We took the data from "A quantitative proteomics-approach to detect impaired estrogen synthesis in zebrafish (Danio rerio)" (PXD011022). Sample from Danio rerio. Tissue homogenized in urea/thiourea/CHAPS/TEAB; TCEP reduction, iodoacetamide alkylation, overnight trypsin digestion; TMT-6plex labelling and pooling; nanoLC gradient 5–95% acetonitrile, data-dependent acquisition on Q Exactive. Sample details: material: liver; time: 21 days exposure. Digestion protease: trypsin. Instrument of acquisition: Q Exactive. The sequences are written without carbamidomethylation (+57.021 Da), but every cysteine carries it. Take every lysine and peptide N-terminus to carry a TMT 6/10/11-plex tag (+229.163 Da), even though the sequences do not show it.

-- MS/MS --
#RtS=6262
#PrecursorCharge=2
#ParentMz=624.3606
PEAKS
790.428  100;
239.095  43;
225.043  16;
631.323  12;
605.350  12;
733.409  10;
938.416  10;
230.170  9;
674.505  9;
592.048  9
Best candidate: DFLAGGIAAAI, 65%
Precursor neutral mass: 1246.707 Da
Identified fragments: 605.350 = b3; 733.409 = b5; 790.428 = b6; 230.170 = whole tag